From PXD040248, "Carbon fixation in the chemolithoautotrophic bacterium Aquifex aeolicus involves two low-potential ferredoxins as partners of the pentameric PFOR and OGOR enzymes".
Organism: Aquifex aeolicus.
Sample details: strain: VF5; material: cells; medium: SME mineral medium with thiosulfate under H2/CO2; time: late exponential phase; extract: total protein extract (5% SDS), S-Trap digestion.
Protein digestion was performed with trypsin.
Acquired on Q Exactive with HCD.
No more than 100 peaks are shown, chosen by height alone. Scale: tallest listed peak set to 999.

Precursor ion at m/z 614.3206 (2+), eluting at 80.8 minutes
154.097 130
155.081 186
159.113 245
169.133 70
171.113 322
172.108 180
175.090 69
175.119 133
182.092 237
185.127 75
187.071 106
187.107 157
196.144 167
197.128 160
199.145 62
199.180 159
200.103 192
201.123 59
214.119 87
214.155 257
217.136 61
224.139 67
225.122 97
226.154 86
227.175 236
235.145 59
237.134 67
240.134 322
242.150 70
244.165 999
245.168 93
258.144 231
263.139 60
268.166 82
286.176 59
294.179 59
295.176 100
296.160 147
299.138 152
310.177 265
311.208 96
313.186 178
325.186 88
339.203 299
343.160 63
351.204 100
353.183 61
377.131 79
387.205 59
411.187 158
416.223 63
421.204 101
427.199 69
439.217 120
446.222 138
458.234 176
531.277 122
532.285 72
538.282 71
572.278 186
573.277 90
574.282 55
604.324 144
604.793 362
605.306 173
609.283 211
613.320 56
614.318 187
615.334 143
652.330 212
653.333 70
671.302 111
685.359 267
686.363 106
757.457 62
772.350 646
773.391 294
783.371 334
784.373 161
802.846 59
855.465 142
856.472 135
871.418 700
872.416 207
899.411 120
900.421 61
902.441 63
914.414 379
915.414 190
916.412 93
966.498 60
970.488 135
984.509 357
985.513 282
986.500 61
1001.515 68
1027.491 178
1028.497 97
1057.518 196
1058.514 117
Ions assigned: b2 (171.113); y2-H2O (226.154); b3-H2O (240.134); y2 (244.165); y2 isotope (245.168); b3 (258.144); int(SVV-H2O) (268.166); int(SVV) (286.176); b4-H2O (339.203); y4 (446.222); prec-H2O++ (605.306); y5 (609.283); prec++ (614.318); y6 (772.350); y7 (871.418); y7 isotope (872.416); y8 (970.488); y9 (1057.518); y9 isotope (1058.514)
Match: GLSVVYYSDPK, probability 90%
Precursor mass error: +6.8 ppm; Protein: Reverse gyrase 2 (rgy2, O67226); Position in protein: 517-527; Observed mass: 1226.627 Da